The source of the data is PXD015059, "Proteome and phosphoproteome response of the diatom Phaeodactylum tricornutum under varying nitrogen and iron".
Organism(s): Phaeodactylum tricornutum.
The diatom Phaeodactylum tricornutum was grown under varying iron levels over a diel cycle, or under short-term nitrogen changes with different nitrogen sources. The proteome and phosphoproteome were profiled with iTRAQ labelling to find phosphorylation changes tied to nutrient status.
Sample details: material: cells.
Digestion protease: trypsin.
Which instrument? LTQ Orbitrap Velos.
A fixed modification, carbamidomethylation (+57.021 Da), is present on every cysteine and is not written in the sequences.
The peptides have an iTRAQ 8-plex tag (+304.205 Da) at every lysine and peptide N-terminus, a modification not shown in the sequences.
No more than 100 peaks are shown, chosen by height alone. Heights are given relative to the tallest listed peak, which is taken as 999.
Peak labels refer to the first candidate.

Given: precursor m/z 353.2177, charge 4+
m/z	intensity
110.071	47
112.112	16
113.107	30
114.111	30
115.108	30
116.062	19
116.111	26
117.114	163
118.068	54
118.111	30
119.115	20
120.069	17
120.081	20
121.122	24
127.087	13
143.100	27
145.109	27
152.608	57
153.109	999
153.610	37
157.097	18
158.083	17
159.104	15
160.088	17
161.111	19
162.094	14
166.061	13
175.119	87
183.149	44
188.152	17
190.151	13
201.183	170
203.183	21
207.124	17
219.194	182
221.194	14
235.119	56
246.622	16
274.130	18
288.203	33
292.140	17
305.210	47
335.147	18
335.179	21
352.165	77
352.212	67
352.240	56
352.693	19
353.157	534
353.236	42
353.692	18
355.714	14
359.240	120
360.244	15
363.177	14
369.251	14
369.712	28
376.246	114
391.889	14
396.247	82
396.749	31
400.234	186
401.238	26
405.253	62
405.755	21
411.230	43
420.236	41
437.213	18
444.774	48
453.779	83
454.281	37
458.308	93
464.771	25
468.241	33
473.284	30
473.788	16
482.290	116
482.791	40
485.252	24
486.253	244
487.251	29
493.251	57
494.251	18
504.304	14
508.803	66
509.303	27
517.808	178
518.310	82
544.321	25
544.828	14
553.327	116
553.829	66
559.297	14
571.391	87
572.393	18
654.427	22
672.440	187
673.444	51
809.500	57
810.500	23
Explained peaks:
ion	m/z
y1	175.119
y2	288.203
y3	359.240
y4	458.308
y5	571.391
y6	672.440
y7	809.500
y7 2+	405.253
y8 2+	453.779
y9 2+	482.290
y10 2+	517.808
b1	376.246
b3	504.304
b5 2+	369.712
b6 2+	420.236
y6-H2O	654.427
y7-H2O 2+	396.247
y8-H2O 2+	444.774
y9-H2O 2+	473.284
y10-H2O 2+	508.803
b6-H2O 2+	411.230
int(GPH)	292.140
int(AGPH)	363.177
imm. H	110.071
whole tag	305.210
reporter ion	113.107
reporter ion	114.111
reporter ion	115.108
reporter ion	116.111
reporter ion	117.114
reporter ion	118.111
reporter ion	119.115
reporter ion	121.122
y3 isotope	360.244
y7-H2O 2+ isotope	396.749
y7 2+ isotope	405.755
y8 2+ isotope	454.281
y9-H2O 2+ isotope	473.788
y9 2+ isotope	482.791
y10-H2O 2+ isotope	509.303
y10 2+ isotope	518.310
y5 isotope	572.393
y6 isotope	673.444
y7 isotope	810.500
Matches:
  AAGPHTLVALR (0.99)
PTMs: only the fixed ones
Theoretical neutral mass: 1408.8457 Da
Mass error: -2.9 ppm
Bonds covered: 10 of 10
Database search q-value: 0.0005
Order taken from the database: none